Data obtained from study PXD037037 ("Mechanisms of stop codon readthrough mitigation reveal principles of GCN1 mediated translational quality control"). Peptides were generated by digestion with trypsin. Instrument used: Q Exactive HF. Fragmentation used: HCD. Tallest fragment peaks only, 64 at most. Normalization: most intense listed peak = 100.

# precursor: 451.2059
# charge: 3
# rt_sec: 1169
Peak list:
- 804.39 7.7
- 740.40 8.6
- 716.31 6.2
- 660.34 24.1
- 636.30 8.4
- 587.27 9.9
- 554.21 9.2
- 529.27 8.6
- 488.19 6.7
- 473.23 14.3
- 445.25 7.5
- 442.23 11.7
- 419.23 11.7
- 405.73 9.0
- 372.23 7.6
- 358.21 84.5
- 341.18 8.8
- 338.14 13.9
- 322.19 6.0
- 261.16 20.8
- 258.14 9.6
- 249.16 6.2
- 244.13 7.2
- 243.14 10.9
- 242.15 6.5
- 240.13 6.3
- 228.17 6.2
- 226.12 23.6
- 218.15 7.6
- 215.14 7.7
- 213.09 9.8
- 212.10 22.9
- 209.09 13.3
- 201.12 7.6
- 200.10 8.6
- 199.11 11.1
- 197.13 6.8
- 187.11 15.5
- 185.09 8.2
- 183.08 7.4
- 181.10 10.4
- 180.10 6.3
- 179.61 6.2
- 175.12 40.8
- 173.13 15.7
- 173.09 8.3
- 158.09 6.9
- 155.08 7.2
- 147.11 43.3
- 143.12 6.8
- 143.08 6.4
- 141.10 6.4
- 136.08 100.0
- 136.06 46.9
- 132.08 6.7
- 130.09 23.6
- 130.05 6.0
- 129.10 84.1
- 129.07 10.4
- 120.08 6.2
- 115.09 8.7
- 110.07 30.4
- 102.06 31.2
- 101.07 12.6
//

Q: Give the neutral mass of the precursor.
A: 1350.596 Da, calculated as (m/z − 1.00728) × 3.

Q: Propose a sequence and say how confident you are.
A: VKEDDEYDPNK
Confidence: 99%

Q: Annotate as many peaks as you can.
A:
| m/z | ion |
|---|---|
| 102.06 | immonium E |
| 129.10 | y(1)-H2O |
| 130.09 | y(1)-NH3 |
| 136.08 | immonium Y |
| 147.11 | y(1) |
| 179.61 | y(3)++ |
| 228.17 | b(2) |
| 244.13 | y(2)-NH3 |
| 261.16 | y(2) |
| 341.18 | y(3)-NH3 |
| 358.21 | y(3) |
| 473.23 | y(4) |
| 554.21 | y(9)-NH3++ |
| 587.27 | b(5) |
| 636.30 | y(5) |
| 716.31 | b(6) |

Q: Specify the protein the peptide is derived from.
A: ERGIC-53-like protein (ile-1, G5EDE8, Caenorhabditis elegans), residues 297 to 307.

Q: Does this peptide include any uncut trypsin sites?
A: Missed sites: 1, after K2.

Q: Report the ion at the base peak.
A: Assignment for m/z 136.08: immonium Y, i.e. the immonium ion of tyrosine.